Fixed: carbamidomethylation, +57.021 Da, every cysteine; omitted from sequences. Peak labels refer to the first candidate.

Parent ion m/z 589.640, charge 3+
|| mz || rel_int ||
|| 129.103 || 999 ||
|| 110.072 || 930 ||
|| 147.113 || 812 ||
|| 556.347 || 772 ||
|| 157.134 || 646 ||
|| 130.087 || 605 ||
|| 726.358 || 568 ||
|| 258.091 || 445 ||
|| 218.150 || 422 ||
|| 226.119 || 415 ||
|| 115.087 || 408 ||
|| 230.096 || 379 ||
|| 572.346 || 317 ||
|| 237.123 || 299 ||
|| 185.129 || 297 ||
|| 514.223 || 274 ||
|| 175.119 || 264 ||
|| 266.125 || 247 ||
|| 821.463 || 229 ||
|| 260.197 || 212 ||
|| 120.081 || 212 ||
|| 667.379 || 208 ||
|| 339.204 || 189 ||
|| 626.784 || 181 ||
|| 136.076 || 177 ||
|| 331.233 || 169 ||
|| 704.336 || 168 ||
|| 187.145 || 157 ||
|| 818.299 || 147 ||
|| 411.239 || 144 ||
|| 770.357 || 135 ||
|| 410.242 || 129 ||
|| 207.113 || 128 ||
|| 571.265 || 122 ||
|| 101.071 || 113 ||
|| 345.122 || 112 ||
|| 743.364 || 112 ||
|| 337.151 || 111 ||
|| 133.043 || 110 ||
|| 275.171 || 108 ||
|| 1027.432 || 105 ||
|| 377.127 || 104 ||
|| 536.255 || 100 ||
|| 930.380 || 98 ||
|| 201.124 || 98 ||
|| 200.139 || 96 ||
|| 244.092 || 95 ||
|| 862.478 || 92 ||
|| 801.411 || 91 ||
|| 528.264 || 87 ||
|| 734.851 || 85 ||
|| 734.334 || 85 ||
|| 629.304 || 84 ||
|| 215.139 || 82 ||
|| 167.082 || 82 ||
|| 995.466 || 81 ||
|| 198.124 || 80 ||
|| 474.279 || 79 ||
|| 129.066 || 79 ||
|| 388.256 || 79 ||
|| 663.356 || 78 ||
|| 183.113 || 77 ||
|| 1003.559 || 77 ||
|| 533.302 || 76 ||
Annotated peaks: 147.113 (y(1)); 218.150 (y(2)); 331.233 (y(3)); 556.347 (y(5)); 821.463 (y(7)); 411.239 (y(7)++); 663.356 (y(12)++); 743.364 (y(13)++); 528.264 (y(14)+++); 185.129 (b(2)); 129.103 (y(1)-H2O); 130.087 (y(1)-NH3); 200.139 (y(2)-H2O); 201.124 (y(2)-NH3); 667.379 (y(6)-NH3); 734.851 (y(13)-NH3++); 157.134 (a(2)); 339.204 (int PQI); 345.122 (int PCS); 410.242 (int PQIA); 101.071 (immonium Q); 110.072 (immonium H); 120.081 (immonium F); 133.043 (immonium C(cam))
Candidates, best first: {"LAPCSFNGVHQPQIAK": "99%"}
PTMs: only the fixed ones
Chemical formula: C78H123N23O22S
Monoisotopic mass: 1765.8934 Da
Explained intensity: 53%
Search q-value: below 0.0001
Taxon: Neurospora crassa
Measured neutral mass: 1765.898 Da

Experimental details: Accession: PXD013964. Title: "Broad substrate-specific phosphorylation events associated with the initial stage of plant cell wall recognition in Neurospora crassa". The sample was prepared from Neurospora crassa. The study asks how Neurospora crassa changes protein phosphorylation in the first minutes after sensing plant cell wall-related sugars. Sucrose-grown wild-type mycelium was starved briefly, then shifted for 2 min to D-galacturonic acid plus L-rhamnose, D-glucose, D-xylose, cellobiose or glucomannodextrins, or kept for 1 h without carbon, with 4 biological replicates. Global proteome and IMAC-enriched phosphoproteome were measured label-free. Experimental condition: strain: FGSC 2489; genotype: wild type; medium: Vogel's salts, pre-grown on 2% sucrose; treatment: D-galacturonic acid + L-rhamnose; dose: 1 mM each; time: 2 minute. Digestion of the proteins employed trypsin. Acquisition instrument: Q Exactive.